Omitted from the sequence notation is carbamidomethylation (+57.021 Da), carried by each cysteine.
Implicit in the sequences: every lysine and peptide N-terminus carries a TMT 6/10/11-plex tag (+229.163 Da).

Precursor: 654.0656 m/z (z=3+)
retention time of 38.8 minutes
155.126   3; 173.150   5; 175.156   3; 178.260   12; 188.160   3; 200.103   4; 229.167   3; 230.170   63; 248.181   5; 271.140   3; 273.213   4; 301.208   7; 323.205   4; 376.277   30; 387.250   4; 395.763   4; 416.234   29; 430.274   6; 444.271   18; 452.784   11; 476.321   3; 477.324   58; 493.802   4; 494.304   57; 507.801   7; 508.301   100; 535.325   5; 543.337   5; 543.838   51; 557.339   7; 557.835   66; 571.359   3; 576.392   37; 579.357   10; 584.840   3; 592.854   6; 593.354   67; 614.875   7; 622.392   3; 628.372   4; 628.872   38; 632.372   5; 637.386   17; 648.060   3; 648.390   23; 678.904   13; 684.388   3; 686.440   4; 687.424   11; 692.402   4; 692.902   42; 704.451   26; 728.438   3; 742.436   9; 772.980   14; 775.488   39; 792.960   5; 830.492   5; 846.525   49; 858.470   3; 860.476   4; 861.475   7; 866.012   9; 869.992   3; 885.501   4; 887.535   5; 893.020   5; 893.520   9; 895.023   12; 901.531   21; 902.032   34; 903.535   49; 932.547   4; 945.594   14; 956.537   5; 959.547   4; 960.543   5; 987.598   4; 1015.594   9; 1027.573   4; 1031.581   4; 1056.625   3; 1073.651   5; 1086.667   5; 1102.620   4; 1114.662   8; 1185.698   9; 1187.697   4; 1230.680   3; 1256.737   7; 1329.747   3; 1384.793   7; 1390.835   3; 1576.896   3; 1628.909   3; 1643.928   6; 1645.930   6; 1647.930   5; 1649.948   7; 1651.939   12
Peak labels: 376.277 y1, 477.324 y2, 576.392 y3, 704.451 y4, 775.488 y5, 846.525 y6, 945.594 y7, 1073.651 y8, 1187.697 y9, 772.980 y10 2+, 830.492 y11 2+, 301.208 b1, 416.234 b2, 387.250 b3 2+, 887.535 b4, 444.271 b4 2+, 1015.594 b5, 508.301 b5 2+, 1114.662 b6, 557.835 b6 2+, 1185.698 b7, 593.354 b7 2+, 1256.737 b8, 628.872 b8 2+, 1384.793 b9, 692.902 b9 2+, 742.436 b10 2+, 792.960 b11 2+, 686.440 y4-H2O, 687.424 y4-NH3, 1056.625 y8-NH3, 584.840 b7-NH3 2+, 684.388 b9-NH3 2+, 273.213 a1, 987.598 a5, 1086.667 a6, 648.060 precursor-H2O 3+, 648.390 precursor-NH3 3+, 200.103 internal AQ, 271.140 internal AAQ, 230.170 intact tag
Best candidate: ADKNQVAAQVTK
Chance of being right: 0.99
Calculated monoisotopic mass: 1959.1722 Da
Matched intensity: 62%
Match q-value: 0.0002
Precursor neutral mass: 1959.175 Da

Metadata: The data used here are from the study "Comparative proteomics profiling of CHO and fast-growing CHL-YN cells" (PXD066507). The sample comes from Cricetulus griseus. Recorded for this sample: tmt channels: CHO-K1-IgG cells, CHL-YN-IgG cells, lung tissue (triplicates); fraction: 12. Enzyme: trypsin. Instrument used: Orbitrap Fusion Lumos. Fragmentation used: HCD.